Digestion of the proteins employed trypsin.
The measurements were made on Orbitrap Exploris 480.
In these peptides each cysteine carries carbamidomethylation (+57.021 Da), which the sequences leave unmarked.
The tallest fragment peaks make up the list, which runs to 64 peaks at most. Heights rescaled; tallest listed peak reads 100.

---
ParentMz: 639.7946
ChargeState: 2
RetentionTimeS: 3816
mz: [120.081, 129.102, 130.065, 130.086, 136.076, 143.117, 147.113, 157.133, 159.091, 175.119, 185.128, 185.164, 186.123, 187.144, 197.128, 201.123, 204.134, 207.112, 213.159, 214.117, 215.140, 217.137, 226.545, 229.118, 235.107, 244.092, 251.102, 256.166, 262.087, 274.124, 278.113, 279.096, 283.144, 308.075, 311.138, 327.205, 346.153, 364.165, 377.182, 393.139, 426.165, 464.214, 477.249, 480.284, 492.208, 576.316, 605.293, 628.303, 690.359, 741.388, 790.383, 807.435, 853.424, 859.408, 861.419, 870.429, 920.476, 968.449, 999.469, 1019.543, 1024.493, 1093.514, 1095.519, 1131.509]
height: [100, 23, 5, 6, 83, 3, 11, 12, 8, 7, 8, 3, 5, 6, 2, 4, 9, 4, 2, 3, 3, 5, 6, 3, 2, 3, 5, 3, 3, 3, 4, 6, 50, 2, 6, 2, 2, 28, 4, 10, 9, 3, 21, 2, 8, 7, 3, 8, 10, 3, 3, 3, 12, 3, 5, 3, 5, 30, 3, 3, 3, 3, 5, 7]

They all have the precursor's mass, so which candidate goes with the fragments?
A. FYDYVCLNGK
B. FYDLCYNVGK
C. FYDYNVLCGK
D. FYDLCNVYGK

Candidate C. Tally of matched b and y ions: 8 for A, 7 for B, 11 for C and 7 for D.

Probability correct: 99%
Identified fragments:
  120.081 imm F
  129.102 y1-H2O
  130.086 y1-NH3
  136.076 imm Y
  147.113 y1
  185.164 internal-VL-CO
  186.123 y2-H2O
  204.134 y2
  213.159 internal-VL
  214.117 internal-NV
  251.102 internal-YD-CO
  274.124 internal-LC
  278.113 internal-YN
  279.096 internal-YD
  283.144 a2
  311.138 b2
  327.205 internal-NVL
  346.153 y3-H2O
  364.165 y3
  377.182 internal-YNV
  393.139 internal-DYN
  426.165 b3
  477.249 y4
  492.208 internal-DYNV
  576.316 y5
  690.359 y6
  853.424 y7
  968.449 y8
  1131.509 y9